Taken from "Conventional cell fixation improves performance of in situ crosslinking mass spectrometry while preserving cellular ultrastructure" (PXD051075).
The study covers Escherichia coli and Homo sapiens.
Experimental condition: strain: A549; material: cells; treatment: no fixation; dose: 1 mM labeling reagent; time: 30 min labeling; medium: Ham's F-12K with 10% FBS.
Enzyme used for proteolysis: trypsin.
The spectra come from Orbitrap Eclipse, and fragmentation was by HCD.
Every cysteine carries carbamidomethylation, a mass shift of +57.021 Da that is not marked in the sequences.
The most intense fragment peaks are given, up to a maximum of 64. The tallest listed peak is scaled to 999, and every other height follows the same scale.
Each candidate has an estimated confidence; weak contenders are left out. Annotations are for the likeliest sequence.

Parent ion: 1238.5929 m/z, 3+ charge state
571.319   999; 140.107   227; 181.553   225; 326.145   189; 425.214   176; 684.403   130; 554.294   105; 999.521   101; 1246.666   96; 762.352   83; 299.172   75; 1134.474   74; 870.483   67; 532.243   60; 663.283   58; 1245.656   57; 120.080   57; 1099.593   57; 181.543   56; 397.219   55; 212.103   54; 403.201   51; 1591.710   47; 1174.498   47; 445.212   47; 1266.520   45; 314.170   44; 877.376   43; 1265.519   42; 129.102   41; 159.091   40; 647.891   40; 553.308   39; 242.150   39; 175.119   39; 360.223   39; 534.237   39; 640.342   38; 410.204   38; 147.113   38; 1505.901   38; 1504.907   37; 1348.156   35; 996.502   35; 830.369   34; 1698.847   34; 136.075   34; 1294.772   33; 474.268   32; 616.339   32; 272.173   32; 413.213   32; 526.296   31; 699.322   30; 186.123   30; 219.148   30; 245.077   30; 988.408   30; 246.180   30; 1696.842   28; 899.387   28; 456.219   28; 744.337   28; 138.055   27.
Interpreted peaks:
m/z 120.080: immonium F
m/z 129.102: y1-H2O
m/z 136.075: immonium Y
m/z 147.113: y1
m/z 159.091: immonium W
m/z 212.103: internal-PN
m/z 245.077: internal-DE
m/z 246.180: y2
m/z 299.172: internal-NK[Propionyl]
m/z 314.170: internal-K[Propionyl]E
m/z 326.145: internal-PNN
m/z 360.223: y3
m/z 403.201: internal-SMK[Propionyl]
m/z 410.204: internal-YFV
m/z 413.213: internal-NK[Propionyl]N
m/z 425.214: internal-PNNV
m/z 445.212: internal-MK[Propionyl]E
m/z 456.219: internal-NVQN
m/z 474.268: y4
m/z 526.296: internal-VQNK[Propionyl]
m/z 532.243: internal-SMK[Propionyl]E
m/z 534.237: b4
m/z 554.294: y5-NH3
m/z 571.319: y5
m/z 663.283: b5
m/z 684.403: y6
m/z 744.337: b6-H2O
m/z 762.352: b6
m/z 870.483: y7
m/z 877.376: b7
m/z 988.408: b8-H2O
m/z 999.521: y8
m/z 1134.474: b9
m/z 1245.656: y10
m/z 1265.519: b10
m/z 1266.520: b10 isotope
m/z 1591.710: b13
m/z 1696.842: y14
Leading candidate: MSMK[Propionyl]EVDEQMLNVQNK[Propionyl]NSSYFVEWIPNNVK
How sure: very likely, 85%
Elemental formula: C163H253N41O52S3 | Bonds covered: 17 of 29 | Order not shown by the fragments: M1-K4, E8-Q9, L11-V13, Q14-K16, N17-Y20, F21-V22